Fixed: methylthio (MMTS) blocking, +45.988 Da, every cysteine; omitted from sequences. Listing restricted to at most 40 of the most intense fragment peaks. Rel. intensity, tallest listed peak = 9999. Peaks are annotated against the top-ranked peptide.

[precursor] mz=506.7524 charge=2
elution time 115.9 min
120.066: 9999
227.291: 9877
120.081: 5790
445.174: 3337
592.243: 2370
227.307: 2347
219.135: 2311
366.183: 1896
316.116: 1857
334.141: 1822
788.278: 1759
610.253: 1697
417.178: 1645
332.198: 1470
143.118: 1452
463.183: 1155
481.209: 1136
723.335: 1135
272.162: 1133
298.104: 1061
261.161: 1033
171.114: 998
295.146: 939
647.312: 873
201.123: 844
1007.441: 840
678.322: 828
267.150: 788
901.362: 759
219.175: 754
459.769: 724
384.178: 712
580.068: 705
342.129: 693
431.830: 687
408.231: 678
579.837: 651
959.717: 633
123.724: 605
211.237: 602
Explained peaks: 120.07 = y(1), 120.08 = imm. F, 143.12 = int. AV-CO, 171.11 = int. AV, 201.12 = y(2)-H2O, 219.14 = y(2), 261.16 = int. FL, 267.15 = int. FF-CO, 272.16 = y(3)-H2O, 295.15 = int. FF, 298.10 = b(3)-H2O, 316.12 = b(3), 332.20 = int. FLA, 334.14 = int. DAF, 366.18 = int. AFF, 408.23 = int. FFL, 445.17 = b(4)-H2O, 463.18 = b(4), 481.21 = int. DAFF, 592.24 = b(5)-H2O, 610.25 = b(5), 723.34 = b(6)
Plausible peptides:
1. EDAFFLAVT [0.99]
Mods: none | Molecular formula: C48H69N9O15 | Theoretical neutral mass: 1011.4913 Da | Mass error: -1.1 ppm | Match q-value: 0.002 | Neutral mass: 1011.490 Da | Order taken from the database: E1-A3

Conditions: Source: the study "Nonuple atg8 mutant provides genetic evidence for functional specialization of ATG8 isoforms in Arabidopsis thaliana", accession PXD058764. Sampled organism(s): Arabidopsis thaliana. Recorded for this sample: strain: Col-0; material: seedlings, 7-day-old; extract: streptavidin pull-down of biotinylated proteins, on-bead trypsin digest. The digesting enzyme was trypsin. The mass spectrometer used was Orbitrap Exploris 480, with HCD as the fragmentation method.